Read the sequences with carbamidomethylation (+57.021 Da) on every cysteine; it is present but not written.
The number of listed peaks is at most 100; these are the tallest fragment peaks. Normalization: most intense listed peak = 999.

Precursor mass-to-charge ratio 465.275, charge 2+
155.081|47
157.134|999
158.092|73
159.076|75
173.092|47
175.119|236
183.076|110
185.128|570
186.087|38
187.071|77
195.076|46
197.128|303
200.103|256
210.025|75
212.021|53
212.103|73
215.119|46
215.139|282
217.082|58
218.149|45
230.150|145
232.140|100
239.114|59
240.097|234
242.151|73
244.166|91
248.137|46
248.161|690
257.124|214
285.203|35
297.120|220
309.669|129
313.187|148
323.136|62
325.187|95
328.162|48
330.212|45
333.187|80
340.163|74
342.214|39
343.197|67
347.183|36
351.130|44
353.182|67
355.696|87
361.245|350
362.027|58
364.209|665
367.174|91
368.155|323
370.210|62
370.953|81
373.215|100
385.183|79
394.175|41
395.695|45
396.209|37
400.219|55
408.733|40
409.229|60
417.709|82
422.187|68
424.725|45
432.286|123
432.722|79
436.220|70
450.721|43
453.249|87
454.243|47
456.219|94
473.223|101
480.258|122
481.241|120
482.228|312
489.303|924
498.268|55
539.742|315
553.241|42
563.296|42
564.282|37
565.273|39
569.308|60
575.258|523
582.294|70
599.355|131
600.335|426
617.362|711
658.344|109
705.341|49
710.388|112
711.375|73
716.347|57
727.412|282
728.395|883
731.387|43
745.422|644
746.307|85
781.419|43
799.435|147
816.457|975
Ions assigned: y2 +TK 248.16, y3 +I 361.25, y4 +A 432.29, y5 +G 489.30, y6 +Q 617.36, y7 +Q 745.42, y7(2+) 373.22, y8 +A 816.46, y8(2+) 408.73, b2 +LA 185.13, b3 +Q 313.19, b5 +QG 498.27, b6 +A 569.31, y2-H2O 230.15, y6-H2O 599.36, y6-NH3 600.34, y7-H2O 727.41, y7-NH3 728.40, y7-H2O(2+) 364.21, y8-NH3 799.44, y8-NH3(2+) 400.22, b5-H2O 480.26, b5-NH3 481.24, a2 157.13, internal QG-CO 158.09, internal QG 186.09, internal IT-H2O 197.13, internal AQ 200.10, internal IT 215.14, internal GAI 242.15, internal QQ 257.12, internal AQQ 328.16, internal GAIT 343.20, internal QGAI 370.21, internal AQQG 385.18
What it could be:
1. LAQQGAITK | 0.99
Theoretical neutral mass: 928.5342 Da; Cleavages seen: 7 of 8; Order not shown by the fragments: T8-K9

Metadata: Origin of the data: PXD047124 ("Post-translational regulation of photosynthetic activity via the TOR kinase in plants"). In terms of species, the sample is from Nicotiana benthamiana. Experimental condition: material: leaf; treatment: biotin labelling; time: 2 h; extract: streptavidin enrichment of biotinylated proteins. Peptides were produced with trypsin as the protease. The measurements used Q Exactive as the mass spectrometer and HCD for fragmentation.